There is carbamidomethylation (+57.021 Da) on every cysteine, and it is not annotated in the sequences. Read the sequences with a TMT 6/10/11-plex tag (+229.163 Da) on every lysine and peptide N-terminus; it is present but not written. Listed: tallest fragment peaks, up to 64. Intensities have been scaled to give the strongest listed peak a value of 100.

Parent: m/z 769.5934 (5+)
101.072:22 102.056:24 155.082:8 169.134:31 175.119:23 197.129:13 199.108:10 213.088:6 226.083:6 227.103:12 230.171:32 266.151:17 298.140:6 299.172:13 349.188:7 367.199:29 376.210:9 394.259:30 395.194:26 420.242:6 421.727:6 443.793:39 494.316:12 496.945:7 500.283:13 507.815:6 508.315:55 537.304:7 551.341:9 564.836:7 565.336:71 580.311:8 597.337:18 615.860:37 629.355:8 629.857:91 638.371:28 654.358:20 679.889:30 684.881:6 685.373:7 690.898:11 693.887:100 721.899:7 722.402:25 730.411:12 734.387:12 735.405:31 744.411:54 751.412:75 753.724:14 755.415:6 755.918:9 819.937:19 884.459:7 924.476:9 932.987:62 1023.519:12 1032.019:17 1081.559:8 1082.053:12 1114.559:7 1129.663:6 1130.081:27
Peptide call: AKEVENEQTPVS[+79.9663]EPEEEKGSQPGPPVER (confidence 95%)
Modifications: phosphorylation on S12
Molecular formula: C153[13C]12H267N39[15N]3O60P
Theoretical neutral mass: 3842.9184 Da
Precursor error: +3.2 ppm
Matched intensity: 77%
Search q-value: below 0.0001
Organism: Mus musculus
Observed mass: 3842.931 Da
Annotation:
- 101.072: imm Q
- 102.056: imm E
- 155.082: internal PG
- 169.134: internal PV-CO
- 175.119: y1
- 197.129: internal PV
- 199.108: internal TP
- 227.103: internal EP
- 230.171: tag ion
- 299.172: y5^2
- 349.188: internal PGPP
- 376.210: y7^2
- 394.259: b3^2
- 443.793: b4^2
- 500.283: y4
- 508.315: b5^2
- 565.336: b6^2
- 580.311: y5-NH3
- 597.337: y5
- 629.857: b7^2
- 654.358: y6
- 684.881: b8-H2O^2
- 685.373: b8-NH3^2
- 690.898: y11^2
- 693.887: b8^2
- 734.387: y7-NH3
- 735.405: b9-H2O^2
- 744.411: b9^2
- 751.412: y7
- 755.415: y12^2
- 755.918: y12^2+i
- 819.937: y13^2
- 884.459: y14^2
- 924.476: y15-NH3^2
- 932.987: y15^2
- 1023.519: y10
- 1032.019: y17-H3PO4^2
- 1081.559: y18-H3PO4^2
- 1082.053: y18-H3PO4^2+i
- 1129.663: b6
- 1130.081: y19-H3PO4^2

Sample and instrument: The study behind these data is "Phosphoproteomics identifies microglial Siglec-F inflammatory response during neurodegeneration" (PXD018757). Organism of origin: Mus musculus. Conditions of this sample: method: TMT labelled, phosphopeptide enrichment, LC-MS/MS. Proteolysis was carried out with trypsin. Precursor fragmentation: HCD.